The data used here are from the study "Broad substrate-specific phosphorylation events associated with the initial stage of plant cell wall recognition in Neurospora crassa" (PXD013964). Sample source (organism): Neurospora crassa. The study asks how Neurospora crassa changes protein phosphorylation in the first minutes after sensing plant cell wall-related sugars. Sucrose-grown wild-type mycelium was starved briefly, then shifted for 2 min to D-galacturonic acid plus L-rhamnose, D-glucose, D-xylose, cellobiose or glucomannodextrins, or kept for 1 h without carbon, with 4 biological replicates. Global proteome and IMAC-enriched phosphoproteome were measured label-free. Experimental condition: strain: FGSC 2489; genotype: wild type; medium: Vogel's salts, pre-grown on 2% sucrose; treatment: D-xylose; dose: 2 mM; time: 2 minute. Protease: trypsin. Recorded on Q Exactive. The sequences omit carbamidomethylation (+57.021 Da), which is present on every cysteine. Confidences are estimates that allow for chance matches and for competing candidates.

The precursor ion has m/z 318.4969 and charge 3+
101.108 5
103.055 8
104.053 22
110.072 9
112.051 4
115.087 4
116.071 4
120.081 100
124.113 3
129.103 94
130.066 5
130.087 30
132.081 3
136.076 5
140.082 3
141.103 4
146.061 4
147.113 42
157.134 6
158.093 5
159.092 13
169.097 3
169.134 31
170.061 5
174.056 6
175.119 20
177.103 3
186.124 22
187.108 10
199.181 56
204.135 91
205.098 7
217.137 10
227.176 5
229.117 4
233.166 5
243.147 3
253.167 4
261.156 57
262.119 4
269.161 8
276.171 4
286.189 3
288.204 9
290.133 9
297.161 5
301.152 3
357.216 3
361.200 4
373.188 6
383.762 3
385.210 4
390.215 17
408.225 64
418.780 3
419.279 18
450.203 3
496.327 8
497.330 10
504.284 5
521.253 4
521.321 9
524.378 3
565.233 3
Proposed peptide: FKLDMDGK
Posterior probability: 0.98
Monoisotopic mass: 952.4688 Da
Precursor mass error: +0.1 ppm
Bond coverage: 5 of 7
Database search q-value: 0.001
Observed mass: 952.469 Da
Assignments: 120.081 (imm(F)); 129.103 (y1-H2O); 204.135 (y2); 147.113 (y1); 130.087 (y1-NH3); 186.124 (b3-H2O^2); 104.053 (imm(M)); 187.108 (y2-NH3); 101.108 (imm(K)); 504.284 (b4); 276.171 (b2); 301.152 (y3-H2O); 565.233 (y5); 450.203 (y4); 357.216 (internal-KLD)